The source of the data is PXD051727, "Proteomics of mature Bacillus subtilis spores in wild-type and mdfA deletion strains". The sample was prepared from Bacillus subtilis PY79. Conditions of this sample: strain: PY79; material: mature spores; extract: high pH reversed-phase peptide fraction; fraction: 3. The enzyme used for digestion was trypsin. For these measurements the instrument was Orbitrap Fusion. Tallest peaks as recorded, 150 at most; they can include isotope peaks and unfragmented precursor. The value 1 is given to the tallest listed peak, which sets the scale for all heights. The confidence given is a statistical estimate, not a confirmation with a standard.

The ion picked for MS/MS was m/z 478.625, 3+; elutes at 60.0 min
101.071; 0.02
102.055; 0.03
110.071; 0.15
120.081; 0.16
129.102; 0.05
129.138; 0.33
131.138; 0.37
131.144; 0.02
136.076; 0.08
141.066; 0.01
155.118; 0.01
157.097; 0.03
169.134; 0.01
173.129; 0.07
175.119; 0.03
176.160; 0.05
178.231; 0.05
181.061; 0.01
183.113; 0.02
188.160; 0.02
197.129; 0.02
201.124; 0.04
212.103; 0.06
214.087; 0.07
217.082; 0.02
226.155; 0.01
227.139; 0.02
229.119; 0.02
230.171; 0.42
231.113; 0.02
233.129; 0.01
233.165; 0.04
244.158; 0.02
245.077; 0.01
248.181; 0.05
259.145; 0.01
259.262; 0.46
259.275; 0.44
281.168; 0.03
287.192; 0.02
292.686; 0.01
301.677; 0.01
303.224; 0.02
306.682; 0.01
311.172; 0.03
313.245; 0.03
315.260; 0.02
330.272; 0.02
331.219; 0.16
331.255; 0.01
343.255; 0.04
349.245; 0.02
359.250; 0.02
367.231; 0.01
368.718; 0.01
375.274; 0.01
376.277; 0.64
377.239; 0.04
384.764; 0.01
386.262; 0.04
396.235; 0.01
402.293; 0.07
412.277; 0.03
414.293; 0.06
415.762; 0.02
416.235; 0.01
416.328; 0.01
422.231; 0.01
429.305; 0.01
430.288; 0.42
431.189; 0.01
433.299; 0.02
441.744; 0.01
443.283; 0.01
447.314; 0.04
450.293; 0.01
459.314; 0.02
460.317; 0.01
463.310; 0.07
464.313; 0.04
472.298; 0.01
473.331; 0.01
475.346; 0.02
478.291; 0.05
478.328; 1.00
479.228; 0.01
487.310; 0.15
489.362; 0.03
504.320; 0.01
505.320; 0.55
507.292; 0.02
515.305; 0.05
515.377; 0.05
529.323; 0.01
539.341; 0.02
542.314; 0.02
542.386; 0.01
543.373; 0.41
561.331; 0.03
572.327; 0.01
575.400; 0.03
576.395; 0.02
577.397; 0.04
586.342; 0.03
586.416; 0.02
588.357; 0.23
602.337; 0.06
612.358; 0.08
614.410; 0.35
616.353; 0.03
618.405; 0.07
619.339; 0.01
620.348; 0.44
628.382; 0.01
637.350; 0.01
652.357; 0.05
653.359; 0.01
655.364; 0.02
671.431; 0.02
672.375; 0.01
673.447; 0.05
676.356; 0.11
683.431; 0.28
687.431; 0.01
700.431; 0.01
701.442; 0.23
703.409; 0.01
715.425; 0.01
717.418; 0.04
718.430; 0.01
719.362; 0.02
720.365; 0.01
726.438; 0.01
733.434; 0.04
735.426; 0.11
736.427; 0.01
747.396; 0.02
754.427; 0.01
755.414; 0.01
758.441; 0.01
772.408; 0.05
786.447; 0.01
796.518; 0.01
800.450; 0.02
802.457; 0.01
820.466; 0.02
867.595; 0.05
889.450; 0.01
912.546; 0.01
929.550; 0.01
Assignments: 376.277 -> y1 +K(tmt); 505.320 -> y2 +E; 620.348 -> y3 +D; 733.434 -> y4 +L; 820.466 -> y5 +S; 331.219 -> b1 +(tmt)-T; 430.288 -> b2 +V; 543.373 -> b3 +I; 614.410 -> b4 +A; 701.442 -> b5 +S; 929.550 -> b7 +LD; 359.250 -> y1-NH3; 487.310 -> y2-H2O; 244.158 -> y2-H2O^2; 602.337 -> y3-H2O; 715.425 -> y4-H2O; 802.457 -> y5-H2O; 412.277 -> b2-H2O; 683.431 -> b5-H2O; 796.518 -> b6-H2O; 303.224 -> a1; 402.293 -> a2; 515.377 -> a3; 586.416 -> a4; 673.447 -> a5; 173.129 -> int(SL-CO); 183.113 -> int(SL-H2O); 201.124 -> int(SL); 217.082 -> int(DE-CO); 229.119 -> int(LD); 245.077 -> int(DE); 102.055 -> Imm-E; 230.171 -> tag ion; 129.138 -> reporter; 131.138 -> reporter; 131.144 -> reporter
Shortlist:
1. (tmt)-TVIASLDEK(tmt): 99%
Formula: C58[13C]8H114N12[15N]2O20; Share of listed intensity explained: 51%; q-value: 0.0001; Protein's organism: Bacillus subtilis; Precursor neutral mass: 1432.853 Da